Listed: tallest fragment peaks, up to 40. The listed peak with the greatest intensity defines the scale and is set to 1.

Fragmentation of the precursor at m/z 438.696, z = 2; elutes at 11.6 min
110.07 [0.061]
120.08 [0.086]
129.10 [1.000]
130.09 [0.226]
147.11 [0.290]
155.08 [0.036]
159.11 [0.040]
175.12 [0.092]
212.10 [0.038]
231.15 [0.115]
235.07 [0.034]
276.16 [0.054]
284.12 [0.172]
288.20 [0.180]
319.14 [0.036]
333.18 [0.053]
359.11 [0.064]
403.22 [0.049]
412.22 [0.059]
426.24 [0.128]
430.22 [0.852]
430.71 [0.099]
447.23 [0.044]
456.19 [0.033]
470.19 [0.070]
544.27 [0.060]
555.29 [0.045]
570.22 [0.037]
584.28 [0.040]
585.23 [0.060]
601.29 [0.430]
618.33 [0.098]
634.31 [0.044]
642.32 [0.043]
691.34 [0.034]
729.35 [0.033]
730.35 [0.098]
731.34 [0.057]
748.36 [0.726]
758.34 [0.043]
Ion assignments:
ion	m/z
y1	175.12
y4	426.24
y5	555.29
y6	642.32
y7	729.35
b2	235.07
Potential peptides:
* M[Oxidation]SSEGPPR, 90%
Elemental formula: C34H57N11O14S
Calculated mass: 875.3807 Da
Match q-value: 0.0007
From protein: Ataxin-2 (ATXN2, Q99700)
Residues: 615-622
Species: Homo sapiens
Another precursor seems to contribute: KFGNPGEK/2 at m/z 438.73, with y1 147.11, y2 276.16, y3 333.18, y4 430.22, b4 447.23, y5 544.27, y6 601.29, b7 730.35, y7 748.36

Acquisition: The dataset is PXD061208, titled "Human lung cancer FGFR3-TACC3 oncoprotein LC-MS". Organism(s): Homo sapiens. Recorded for this sample: strain: A549; material: cell lysate immunoprecipitate; extract: anti-FLAG immunoprecipitation. For digestion, trypsin was used. Peptides were fragmented with HCD and the spectra were recorded on Orbitrap Exploris 480.